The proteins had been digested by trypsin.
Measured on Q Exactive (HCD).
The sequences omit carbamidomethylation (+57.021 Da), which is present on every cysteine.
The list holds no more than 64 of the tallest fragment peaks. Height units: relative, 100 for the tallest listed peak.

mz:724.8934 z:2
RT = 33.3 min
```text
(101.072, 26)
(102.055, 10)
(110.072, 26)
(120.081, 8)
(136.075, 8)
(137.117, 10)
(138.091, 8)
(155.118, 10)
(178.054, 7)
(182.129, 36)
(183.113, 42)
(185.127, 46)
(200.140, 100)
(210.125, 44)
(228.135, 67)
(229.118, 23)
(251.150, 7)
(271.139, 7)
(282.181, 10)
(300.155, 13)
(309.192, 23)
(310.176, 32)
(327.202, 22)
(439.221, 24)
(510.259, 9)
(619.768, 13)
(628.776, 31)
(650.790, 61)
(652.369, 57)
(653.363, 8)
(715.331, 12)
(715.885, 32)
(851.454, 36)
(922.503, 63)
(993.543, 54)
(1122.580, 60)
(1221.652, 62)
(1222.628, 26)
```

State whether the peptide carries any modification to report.
Yes. Modification entry: a heavy SILAC label on R13.

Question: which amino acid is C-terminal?
R (arginine).

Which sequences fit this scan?
QVVEAAQAPIQER(+10)
How sure: confident, 99%

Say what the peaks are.
a2	200.140
b2	228.135
y8	922.503
y11	1221.652
y10	1122.580
y5	652.369
y9	993.543
y1	185.127
b2-H2O	210.125
y7	851.454
precursor-H2O++	715.885
b3-NH3	310.176
a1	101.072
b4-NH3	439.221
internal VE	229.118
b3-H2O	309.192
b3	327.202
internal VEA	300.155
internal API	282.181
immonium E	102.055
b5-NH3	510.259
internal AAQ	271.139

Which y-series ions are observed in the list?
y1, y5, y7, y8, y9, y10 and y11.

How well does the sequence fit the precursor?
The calculated m/z is 724.8902, so the error is +4.4 ppm.

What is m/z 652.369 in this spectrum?
The signal at m/z 652.369 is annotated y5: the last 5 residues (PIQER), charge 1+.

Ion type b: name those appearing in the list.
b2 and b3.